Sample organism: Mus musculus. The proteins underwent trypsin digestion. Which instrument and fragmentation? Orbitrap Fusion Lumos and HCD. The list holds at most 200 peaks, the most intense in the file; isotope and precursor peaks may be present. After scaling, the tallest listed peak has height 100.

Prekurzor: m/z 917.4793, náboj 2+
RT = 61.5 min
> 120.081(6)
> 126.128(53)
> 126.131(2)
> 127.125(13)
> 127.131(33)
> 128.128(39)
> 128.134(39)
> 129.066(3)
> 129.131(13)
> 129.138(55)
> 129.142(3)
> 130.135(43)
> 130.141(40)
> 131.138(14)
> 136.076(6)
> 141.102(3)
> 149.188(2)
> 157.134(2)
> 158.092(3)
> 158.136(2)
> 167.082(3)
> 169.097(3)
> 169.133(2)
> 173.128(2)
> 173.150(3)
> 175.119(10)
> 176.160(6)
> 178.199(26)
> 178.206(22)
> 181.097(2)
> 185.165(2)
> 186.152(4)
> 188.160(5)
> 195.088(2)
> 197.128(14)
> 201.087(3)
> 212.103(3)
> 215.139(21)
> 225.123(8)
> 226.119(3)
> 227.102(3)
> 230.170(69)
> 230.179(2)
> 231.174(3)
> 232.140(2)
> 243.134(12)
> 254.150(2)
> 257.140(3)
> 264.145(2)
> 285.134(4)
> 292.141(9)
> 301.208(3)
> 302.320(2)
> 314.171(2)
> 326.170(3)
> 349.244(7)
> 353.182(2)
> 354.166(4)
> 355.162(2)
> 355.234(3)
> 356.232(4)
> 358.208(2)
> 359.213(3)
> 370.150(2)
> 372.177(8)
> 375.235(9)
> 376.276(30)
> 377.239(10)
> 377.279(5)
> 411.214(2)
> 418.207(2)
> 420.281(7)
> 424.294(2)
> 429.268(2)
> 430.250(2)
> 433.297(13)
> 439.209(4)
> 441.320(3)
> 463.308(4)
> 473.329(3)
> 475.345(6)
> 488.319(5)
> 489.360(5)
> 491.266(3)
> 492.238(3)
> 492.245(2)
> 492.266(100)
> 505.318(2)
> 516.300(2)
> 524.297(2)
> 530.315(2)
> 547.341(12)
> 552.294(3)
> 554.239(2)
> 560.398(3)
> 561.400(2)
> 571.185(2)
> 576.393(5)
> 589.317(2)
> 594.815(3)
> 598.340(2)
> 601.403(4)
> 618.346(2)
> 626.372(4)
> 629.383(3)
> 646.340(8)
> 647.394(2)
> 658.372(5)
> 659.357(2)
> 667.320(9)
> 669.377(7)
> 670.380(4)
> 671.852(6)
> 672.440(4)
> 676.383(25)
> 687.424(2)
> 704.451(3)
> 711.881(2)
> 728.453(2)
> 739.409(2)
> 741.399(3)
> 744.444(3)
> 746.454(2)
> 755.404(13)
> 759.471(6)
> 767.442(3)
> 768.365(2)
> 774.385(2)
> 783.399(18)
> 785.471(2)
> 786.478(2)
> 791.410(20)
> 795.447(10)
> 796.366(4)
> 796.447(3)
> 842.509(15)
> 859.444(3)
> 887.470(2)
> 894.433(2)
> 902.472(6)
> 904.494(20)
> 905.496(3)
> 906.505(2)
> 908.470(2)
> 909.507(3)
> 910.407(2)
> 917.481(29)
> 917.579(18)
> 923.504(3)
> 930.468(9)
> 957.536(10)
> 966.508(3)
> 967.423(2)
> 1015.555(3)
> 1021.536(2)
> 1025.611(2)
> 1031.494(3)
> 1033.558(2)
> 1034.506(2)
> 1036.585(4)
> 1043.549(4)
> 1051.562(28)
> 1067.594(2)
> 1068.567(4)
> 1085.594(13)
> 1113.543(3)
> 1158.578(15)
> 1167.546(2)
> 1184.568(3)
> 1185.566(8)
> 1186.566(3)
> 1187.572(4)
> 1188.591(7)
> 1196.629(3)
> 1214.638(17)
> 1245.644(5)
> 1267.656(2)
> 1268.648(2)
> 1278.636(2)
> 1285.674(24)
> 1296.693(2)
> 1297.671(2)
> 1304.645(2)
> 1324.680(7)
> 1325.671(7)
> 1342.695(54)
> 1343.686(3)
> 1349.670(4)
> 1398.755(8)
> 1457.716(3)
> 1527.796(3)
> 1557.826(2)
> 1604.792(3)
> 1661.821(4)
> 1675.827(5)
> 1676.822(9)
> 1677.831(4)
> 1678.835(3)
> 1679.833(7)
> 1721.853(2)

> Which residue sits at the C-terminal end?
K (lysine).

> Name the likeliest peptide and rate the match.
{"(tmt)-FDPGHFLDENGK(tmt)": 0.99}

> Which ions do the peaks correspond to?
492.266 [b2], 230.170 [intact tag], 129.138 [reporter ion], 1342.695 [y10], 126.128 [reporter ion], 130.135 [reporter ion], 130.141 [reporter ion], 128.134 [reporter ion], 128.128 [reporter ion], 127.131 [reporter ion], 376.276 [y1], 917.481 [precursor^2], 1051.562 [y7], 676.383 [y4], 791.410 [y5], 904.494 [y6], 783.399 [b5], 1158.578 [b8], 131.138 [reporter ion], 433.297 [y2], 129.131 [reporter ion], 755.404 [a5], 127.125 [reporter ion], 547.341 [y3], 377.239 [b1], 930.468 [b6], 667.320 [internal PGHFLD], 292.141 [internal PGH], 646.340 [b4], 349.244 [a1], 1325.671 [y10-NH3], 1324.680 [y10-H2O], 120.081 [imm(F)], 671.852 [y10^2], 902.472 [a6], 1245.644 [y9], 658.372 [y4-H2O], 377.279 [y1 13C], 439.209 [internal PGHF], 1043.549 [b7], 285.134 [internal HF], 1457.716 [y11], 129.142 [reporter ion], 594.815 [y8^2], 552.294 [internal PGHFL], 257.140 [internal HF-CO], 231.174 [intact tag 13C], 1015.555 [a7], 905.496 [y6 13C], 887.470 [y6-NH3], 618.346 [a4], 774.385 [y5-NH3], 195.088 [internal GH], 1033.558 [y7-H2O], 589.317 [b3], 908.470 [precursor-H2O^2], 659.357 [y4-NH3], 126.131 [reporter ion], 530.315 [y3-NH3], 906.505 [y6 13C2]

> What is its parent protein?
Cytochrome P450 2C37 (Cyp2c37, P56654), residues 407 to 418; it is shared, with other genes numbering 2.

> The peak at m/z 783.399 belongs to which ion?
Identity of m/z 783.399: b5 - the first 5 residues (FDPGH), charge 1+.

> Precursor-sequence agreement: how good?
Calculated m/z 917.4804 implies an error of -1.2 ppm.